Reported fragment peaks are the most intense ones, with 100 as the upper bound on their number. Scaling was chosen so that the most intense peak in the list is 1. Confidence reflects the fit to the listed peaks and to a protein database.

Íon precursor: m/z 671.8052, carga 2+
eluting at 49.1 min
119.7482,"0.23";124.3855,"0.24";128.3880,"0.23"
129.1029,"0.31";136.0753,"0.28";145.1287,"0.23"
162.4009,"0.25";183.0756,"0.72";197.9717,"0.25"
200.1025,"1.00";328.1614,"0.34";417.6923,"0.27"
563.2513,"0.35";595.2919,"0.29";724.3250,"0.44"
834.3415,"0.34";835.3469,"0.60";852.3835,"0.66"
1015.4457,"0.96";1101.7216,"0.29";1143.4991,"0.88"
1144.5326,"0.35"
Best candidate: AQQYQEEYQR
Match confidence: 99%
Other possibilities: none close
Modifications: none | Chemical formula: C57H83N17O21 | Theoretical neutral mass: 1341.5949 Da | Intensity explained: 62% | Protein match: 60S ribosomal protein L7 (LOC112293046, A9RG91) | Organism: Physcomitrium patens
Peak identities:
724.3250 y5+
852.3835 y6+
1015.4457 y7+
1143.4991 y8+
200.1025 b2+
328.1614 b3+
417.6923 y6-H2O++
563.2513 y8-H2O++
183.0756 b2-NH3+
136.0753 imm. Y

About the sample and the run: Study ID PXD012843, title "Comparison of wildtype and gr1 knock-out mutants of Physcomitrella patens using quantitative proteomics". The origin of the sample is Physcomitrium patens. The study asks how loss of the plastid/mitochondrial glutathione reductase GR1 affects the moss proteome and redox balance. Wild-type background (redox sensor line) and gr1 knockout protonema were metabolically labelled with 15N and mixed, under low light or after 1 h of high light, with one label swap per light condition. Experimental condition: material: protonema; treatment: high light; time: 1 h; mixed genotypes: wild type background (plastid roGFP2 sensor line) and gr1 knockout. Cleaved with trypsin. Peptides were fragmented with HCD and the spectra were recorded on Q Exactive.